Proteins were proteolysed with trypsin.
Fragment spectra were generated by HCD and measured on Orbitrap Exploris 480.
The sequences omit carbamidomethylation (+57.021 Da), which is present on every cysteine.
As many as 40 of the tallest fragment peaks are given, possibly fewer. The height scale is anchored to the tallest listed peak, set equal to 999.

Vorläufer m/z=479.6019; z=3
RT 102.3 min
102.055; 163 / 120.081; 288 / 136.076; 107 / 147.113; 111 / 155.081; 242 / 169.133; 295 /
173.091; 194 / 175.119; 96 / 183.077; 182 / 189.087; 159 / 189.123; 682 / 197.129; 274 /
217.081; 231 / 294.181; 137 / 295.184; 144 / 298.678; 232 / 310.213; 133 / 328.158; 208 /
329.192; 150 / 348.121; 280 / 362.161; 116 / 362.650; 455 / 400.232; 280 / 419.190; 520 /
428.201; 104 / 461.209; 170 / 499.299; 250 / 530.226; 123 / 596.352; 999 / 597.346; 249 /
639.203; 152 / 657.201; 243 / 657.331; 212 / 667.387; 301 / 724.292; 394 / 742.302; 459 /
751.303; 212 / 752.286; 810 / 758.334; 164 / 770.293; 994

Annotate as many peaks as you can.
102.055 is immonium E | 175.119 is y1 | 189.087 is a2 | 217.081 is b2 | 298.678 is y6^2+ | 310.213 is int(IPV) | 329.192 is y3 | 348.121 is b3 | 400.232 is y4 | 461.209 is b4 | 499.299 is y5 | 596.352 is y6 | 657.331 is b6 | 667.387 is y7

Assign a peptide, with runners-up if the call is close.
1) SEMIPVIAPVAPGR - 0.99

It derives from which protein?
Acetylglutamate kinase (argB, Q1MM66, Rhizobium johnstonii), residues 174 to 187 (other genes whose proteins hold it: 1).

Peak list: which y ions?
y1, y3, y4, y5, y6 and y7.

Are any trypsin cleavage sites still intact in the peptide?
Missed cleavages: none.